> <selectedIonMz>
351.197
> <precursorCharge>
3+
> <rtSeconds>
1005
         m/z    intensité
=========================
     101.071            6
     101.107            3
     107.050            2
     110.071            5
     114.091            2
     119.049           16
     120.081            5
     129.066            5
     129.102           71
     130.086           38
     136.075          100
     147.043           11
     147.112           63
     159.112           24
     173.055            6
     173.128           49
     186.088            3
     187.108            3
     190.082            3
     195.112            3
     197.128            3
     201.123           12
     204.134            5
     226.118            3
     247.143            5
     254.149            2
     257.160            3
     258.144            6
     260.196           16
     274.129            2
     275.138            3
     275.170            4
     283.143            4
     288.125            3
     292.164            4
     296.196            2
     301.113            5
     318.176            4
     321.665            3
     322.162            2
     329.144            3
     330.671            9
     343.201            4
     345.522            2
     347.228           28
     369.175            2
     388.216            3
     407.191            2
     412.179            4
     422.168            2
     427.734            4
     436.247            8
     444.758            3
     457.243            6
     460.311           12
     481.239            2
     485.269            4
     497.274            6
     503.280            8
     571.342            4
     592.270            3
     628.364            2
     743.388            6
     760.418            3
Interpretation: YKDGQLSLK - very high
Modified residues: none; Explained intensity: 71%; Bond coverage: 7 of 8; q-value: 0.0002; Source protein: Apolipoprotein B-100 (apoba, A0A1S3SQ44); Position in protein: 1524-1532; Organism: Salmo salar; Measured neutral mass: 1050.569 Da
Explained peaks:
- Imm-Q, 101.071
- Imm-K, 101.107
- y1-H2O, 129.102
- y1-NH3, 130.086
- Imm-Y, 136.075
- y1, 147.112
- internal-DG, 173.055
- internal-LS-CO, 173.128
- internal-GQ, 186.088
- internal-LS, 201.123
- y2, 260.196
- b2-NH3, 275.138
- b5-NH3^2+, 288.125
- b2, 292.164
- internal-DGQ, 301.113
- p-NH3^3+, 345.522
- y3, 347.228
- b3, 407.191
- y8-NH3^2+, 436.247
- y8^2+, 444.758
- y4, 460.311
- y5-NH3, 571.342
- b5, 592.270
- y6-NH3, 628.364
- y7-NH3, 743.388
- y7, 760.418

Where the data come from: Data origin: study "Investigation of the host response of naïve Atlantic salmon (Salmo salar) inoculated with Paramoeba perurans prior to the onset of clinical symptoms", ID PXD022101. Species sampled: Salmo salar. Experimental condition: material: blood serum. Proteins were cut into peptides with trypsin. Fragmentation: HCD; instrument: Q Exactive.